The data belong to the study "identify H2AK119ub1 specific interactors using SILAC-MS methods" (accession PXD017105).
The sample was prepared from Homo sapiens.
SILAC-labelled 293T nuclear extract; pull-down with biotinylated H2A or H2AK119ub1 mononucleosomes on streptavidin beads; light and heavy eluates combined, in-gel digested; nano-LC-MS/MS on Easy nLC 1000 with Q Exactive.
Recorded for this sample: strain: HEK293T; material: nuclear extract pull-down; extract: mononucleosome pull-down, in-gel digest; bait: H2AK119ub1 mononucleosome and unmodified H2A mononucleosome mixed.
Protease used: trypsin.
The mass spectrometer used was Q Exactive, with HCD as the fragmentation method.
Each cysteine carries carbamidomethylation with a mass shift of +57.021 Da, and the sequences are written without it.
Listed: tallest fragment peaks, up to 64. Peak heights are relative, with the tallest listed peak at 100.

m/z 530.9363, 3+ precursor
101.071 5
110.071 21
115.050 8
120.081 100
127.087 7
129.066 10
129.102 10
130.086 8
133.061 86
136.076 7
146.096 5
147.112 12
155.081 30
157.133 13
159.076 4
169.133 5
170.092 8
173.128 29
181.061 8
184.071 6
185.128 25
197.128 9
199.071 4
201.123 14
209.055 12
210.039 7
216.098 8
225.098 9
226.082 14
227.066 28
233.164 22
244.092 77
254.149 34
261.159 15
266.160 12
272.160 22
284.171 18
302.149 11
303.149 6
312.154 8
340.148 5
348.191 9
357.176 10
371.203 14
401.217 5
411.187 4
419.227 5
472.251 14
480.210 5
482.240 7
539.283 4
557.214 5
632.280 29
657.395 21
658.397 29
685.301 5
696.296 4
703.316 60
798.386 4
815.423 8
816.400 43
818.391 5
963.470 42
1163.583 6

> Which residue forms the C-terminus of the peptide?
Lysine (K).

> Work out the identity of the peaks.
imm(Q) (101.07); imm(H) (110.07); imm(F) (120.08); y1-H2O (129.10); y1-NH3 (130.09); y1 (147.11); internal LA-CO (157.13); internal AS (159.08); internal SI-CO (173.13); internal LA (185.13); internal SI (201.12); a2 (216.10); internal SH (225.10); b2-H2O (226.08); b2-NH3 (227.07); internal IF-CO (233.16); b2 (244.09); internal LAS-H2O (254.15); internal IF (261.16); y2-H2O (266.16); internal LAS (272.16); y2 (284.17); b3-NH3 (340.15); internal SIF (348.19); b3 (357.18); y3 (371.20); b4-NH3 (411.19); internal ASIF (419.23); y4 (472.25); y8^2 (482.24); y5 (632.28); y6-H2O (685.30); y6 (703.32); y7-H2O (798.39); y7 (816.40); y8 (963.47); y10 (1163.58)

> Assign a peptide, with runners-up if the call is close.
1) DQLASIFLACTSHK - almost certain

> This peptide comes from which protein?
Probable ATP-dependent RNA helicase DDX52 (DDX52, Q9Y2R4), residues 333 to 346.

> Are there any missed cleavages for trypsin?
No.